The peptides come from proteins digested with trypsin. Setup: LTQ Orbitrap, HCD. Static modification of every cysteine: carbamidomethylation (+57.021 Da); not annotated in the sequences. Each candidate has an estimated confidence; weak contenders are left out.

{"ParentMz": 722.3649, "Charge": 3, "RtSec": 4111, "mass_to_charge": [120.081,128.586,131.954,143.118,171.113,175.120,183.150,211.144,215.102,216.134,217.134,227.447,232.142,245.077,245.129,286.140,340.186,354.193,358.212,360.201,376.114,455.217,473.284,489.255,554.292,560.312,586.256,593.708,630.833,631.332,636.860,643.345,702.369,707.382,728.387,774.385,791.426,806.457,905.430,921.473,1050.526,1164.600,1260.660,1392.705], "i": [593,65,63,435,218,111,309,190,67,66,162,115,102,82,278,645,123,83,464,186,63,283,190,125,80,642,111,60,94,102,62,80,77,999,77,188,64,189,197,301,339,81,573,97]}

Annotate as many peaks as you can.
120.081 = imm. F, 143.118 = a2, 171.113 = b2, 175.120 = y1, 183.150 = PI-CO internal, 211.144 = PI internal, 215.102 = VD internal, 217.134 = PF-CO internal, 232.142 = y2, 245.077 = ED internal, 245.129 = PF internal, 286.140 = b3, 340.186 = PIE internal, 354.193 = y6++, 358.212 = PFL internal, 360.201 = y3, 455.217 = PIED internal, 473.284 = y4, 489.255 = MPFL internal, 560.312 = y5, 630.833 = y11++, 631.332 = y11++ 13C, 707.382 = y6, 774.385 = b7, 806.457 = y7, 905.430 = b8, 921.473 = y8, 1050.526 = y9, 1260.660 = y11

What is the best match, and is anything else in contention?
{"AVDMPFLMPIEDVFSIQGR": "99%"}

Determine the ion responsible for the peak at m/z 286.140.
What appears at m/z 286.140 is b3, namely the first 3 residues (AVD), charge 1+.

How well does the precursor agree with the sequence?
m/z calculated: 722.3638. Resulting error: +1.5 ppm.